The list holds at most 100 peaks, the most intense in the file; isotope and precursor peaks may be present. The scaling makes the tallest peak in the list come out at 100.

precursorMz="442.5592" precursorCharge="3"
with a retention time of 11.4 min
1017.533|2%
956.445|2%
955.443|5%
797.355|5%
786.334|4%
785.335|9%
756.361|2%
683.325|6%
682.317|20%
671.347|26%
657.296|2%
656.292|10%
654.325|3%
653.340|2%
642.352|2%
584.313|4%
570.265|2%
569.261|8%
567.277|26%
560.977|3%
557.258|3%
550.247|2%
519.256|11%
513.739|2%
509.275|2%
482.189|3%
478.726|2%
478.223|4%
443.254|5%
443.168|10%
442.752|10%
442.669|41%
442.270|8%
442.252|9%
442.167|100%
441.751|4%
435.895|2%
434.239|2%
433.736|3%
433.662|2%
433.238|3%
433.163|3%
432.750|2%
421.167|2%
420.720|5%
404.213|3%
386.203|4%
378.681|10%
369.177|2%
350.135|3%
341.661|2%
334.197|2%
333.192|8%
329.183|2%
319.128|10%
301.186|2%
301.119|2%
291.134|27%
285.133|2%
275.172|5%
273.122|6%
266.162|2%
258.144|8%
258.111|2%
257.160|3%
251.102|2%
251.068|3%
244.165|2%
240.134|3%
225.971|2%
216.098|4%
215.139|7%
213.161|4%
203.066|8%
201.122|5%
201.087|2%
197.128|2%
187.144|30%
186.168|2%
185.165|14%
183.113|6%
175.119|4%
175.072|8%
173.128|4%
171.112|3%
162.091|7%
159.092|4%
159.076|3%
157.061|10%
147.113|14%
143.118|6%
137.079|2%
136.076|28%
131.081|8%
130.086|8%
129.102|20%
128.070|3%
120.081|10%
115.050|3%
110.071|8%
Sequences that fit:
  VLSAGLESPHC(cam)R | confident, 99%
Modified residues: carbamidomethylation on C11; Theoretical neutral mass: 1324.6558 Da; Explained intensity: 15%; Cleavages seen: 7 of 11; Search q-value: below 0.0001; Measured neutral mass: 1324.656 Da; Stretches of unproven order: V1-L2, G5-L6, P9-C11
Annotated peaks: 175.12: y1 | 569.26: y4 | 285.13: y4++ | 656.29: y5 | 785.34: y6 | 955.44: y8 | 478.22: y8++ | 513.74: y9++ | 557.26: y10++ | 213.16: b2 | 567.28: b11-H2O++ | 185.17: a2 | 110.07: Imm-H | 186.17: a2 isotope | 478.73: y8++ isotope | 570.27: y4 isotope | 657.30: y5 isotope | 786.33: y6 isotope | 956.45: y8 isotope

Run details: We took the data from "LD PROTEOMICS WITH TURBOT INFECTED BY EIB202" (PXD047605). Source organism: Scophthalmus maximus. Sample details: material: liver lipid droplets; time: 48 hours post-injection; treatment: PBS injection (control). The sample was digested using trypsin. The peptide ions were fragmented by HCD; the mass spectrometer was Q Exactive HF.